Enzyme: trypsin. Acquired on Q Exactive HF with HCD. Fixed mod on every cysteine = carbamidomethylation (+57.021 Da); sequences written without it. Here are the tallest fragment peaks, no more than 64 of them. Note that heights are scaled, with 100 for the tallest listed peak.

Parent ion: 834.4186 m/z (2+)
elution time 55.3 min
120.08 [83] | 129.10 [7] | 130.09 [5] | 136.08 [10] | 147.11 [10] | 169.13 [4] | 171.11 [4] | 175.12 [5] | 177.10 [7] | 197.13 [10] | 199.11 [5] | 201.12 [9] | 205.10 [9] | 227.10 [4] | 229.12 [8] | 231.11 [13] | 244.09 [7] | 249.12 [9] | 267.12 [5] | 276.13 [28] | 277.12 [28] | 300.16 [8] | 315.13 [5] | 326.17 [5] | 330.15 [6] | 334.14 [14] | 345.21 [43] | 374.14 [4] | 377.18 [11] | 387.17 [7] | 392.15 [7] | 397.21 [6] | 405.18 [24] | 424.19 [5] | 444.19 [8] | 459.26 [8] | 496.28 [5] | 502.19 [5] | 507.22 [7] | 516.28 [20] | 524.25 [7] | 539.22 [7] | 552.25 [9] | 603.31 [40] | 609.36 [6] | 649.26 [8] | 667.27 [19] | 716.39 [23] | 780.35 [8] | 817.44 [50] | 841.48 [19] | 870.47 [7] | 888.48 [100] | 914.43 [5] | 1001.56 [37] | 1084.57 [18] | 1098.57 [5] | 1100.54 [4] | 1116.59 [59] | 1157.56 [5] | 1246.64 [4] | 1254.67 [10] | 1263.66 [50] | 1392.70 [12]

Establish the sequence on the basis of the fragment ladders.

The precursor appears at m/z 834.4186 with charge 2+; its neutral mass is 1666.823 Da.

In the y series, reading runs from the C-terminus and begins at water plus a proton (19.018):
y1 147.11: +128.09 = K
y3 345.21: +198.10 = a gap consistent with P + T
y4 459.26: +114.05 = N
y5 516.28: +57.02 = G
y6 603.31: +87.03 = S
y7 716.39: +113.08 = L/I
y8 817.44: +101.05 = T
y9 888.48: +71.04 = A
y10 1001.56: +113.08 = L/I
y11 1116.59: +115.03 = D
y12 1263.66: +147.07 = F
y13 1392.70: +129.04 = E
Intact peptide (MH+) less the final y ion: 275.13 = a gap consistent with F + Q, or K + M(+15.99)

b series, read from the N-terminus, starting from a proton (1.007):
b? 276.13: +275.12 = a gap consistent with F + Q, or K + M(+15.99)
b? 405.18: +129.05 = E
b? 552.25: +147.07 = F
b? 667.27: +115.02 = D
b? 780.35: +113.08 = L/I

What the steps support is (275.12 Da)EFDLATLSGN(198.10 Da)K; they leave the rest open. L is written for L/I.

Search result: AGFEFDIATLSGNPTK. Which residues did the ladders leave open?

275.12 Da is AGF, whose residues add up to 275.127.
198.10 Da is PT, whose residues add up to 198.100.
The whole peptide comes to 1666.820 Da, against 1666.823 measured.

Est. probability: 99%
Peak labels: 120.08 (immonium F); 129.10 (y1-H2O); 130.09 (y1-NH3); 147.11 (y1); 171.11 (int(PT-CO)); 177.10 (int(GF-CO)); 199.11 (int(PT)); 201.12 (int(LS)); 205.10 (int(GF)); 229.12 (int(DI)); 249.12 (int(FE-CO)); 276.13 (b3); 277.12 (int(FE)); 300.16 (int(DIA)); 334.14 (int(GFE)); 345.21 (y3); 374.14 (int(EFD-H2O)); 377.18 (a4); 387.17 (b4-H2O); 392.15 (int(EFD)); 405.18 (b4); 424.19 (int(FEF)); 459.26 (y4); 516.28 (y5); 524.25 (a5); 539.22 (int(FEFD)); 552.25 (b5); 603.31 (y6); 649.26 (b6-H2O); 667.27 (b6); 716.39 (y7); 780.35 (b7); 817.44 (y8); 870.47 (y9-H2O); 888.48 (y9); 1001.56 (y10); 1098.57 (y11-H2O); 1116.59 (y11); 1246.64 (y12-NH3); 1263.66 (y12); 1392.70 (y13)